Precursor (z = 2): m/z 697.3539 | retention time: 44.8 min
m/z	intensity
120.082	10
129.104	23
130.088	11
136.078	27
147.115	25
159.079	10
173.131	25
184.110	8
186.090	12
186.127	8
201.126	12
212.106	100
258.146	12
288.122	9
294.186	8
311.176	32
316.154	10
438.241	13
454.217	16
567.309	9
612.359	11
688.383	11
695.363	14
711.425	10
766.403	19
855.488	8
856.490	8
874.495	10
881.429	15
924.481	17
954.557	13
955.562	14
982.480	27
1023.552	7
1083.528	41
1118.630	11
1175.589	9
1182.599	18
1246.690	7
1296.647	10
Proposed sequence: PNVTTDAGALC(+57.02)FK
Estimated confidence: 99%
Lower-ranked matches: none
Modifications: carbamidomethylation on C11
Formula: C60H96N16O20S
Monoisotopic mass: 1392.6708 Da
Error: +16.1 ppm
Explained intensity: 66%
Bond coverage: 11 of 12
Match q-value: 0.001
Source protein: Gamma-glutamyl phosphate reductase (proA, A0AAW9JQR3)
Location: 125-137
Taxon: Carnobacterium maltaromaticum
Peak annotations:
- 120.082: imm. F
- 129.104: y1-H2O
- 130.088: y1-NH3
- 147.115: y1
- 173.131: VT-CO internal
- 184.110: a2
- 201.126: VT internal
- 212.106: b2
- 288.122: TDA internal
- 294.186: y2
- 311.176: b3
- 454.217: y3
- 567.309: y4
- 695.363: y6
- 766.403: y7
- 881.429: y8
- 982.480: y9
- 1083.528: y10
- 1182.599: y11
- 1296.647: y12

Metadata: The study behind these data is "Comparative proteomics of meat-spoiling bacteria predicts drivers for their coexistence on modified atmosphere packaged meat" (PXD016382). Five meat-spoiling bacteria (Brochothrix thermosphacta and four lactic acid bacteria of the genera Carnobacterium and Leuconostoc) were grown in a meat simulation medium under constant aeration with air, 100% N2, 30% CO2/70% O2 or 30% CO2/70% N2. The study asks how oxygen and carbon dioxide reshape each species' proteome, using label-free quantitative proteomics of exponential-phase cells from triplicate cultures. Conditions of this sample: material: bacterial cells; medium: meat simulation medium; time: exponential growth phase. Proteins were subjected to digestion with trypsin. Fragmentation: HCD; instrument: Q Exactive HF-X.